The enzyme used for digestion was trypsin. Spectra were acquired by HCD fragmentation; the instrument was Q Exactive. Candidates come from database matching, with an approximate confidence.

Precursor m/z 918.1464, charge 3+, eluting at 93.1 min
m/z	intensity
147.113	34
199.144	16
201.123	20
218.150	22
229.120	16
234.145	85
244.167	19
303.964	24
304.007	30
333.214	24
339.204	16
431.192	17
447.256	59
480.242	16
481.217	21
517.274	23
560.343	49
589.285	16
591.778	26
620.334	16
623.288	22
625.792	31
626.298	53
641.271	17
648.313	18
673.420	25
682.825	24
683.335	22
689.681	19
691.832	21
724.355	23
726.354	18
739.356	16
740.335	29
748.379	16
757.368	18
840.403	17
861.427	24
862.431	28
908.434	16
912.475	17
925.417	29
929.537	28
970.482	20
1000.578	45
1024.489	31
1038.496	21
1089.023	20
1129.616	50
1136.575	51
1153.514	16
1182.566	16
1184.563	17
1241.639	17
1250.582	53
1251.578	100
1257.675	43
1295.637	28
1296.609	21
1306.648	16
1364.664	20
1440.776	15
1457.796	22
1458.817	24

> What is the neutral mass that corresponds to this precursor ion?
With 1.00728 as the proton mass, (m/z − 1.00728) × 3 = 2751.417 Da.

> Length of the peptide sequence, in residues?
Its length is 27 residues.

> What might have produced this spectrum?
AGHQSAATSNLSGLSLQEAQQILNVSK, 99%

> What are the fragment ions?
{"y1+": 147.113, "LS internal": 201.123, "y2+": 234.145, "y3+": 333.214, "y4+": 447.256, "b5+": 481.217, "y5+": 560.343, "b13++": 591.778, "y11-H2O++": 620.334, "b7+": 623.288, "b14++": 648.313, "y6+": 673.420, "b15-H2O++": 682.825, "b15-NH3++": 683.335, "b15++": 691.832, "b16++": 748.379, "prec-NH3+++": 912.475, "b10+": 925.417, "y8+": 929.537, "y9+": 1000.578, "b11+": 1038.496, "y10+": 1129.616, "b13+": 1182.566, "y11+": 1257.675, "b14+": 1295.637, "b15-H2O+": 1364.664, "y13-NH3+": 1440.776, "y13+": 1457.796}

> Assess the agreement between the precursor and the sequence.
The calculated m/z equals 918.1457; accordingly, the error equals +0.8 ppm.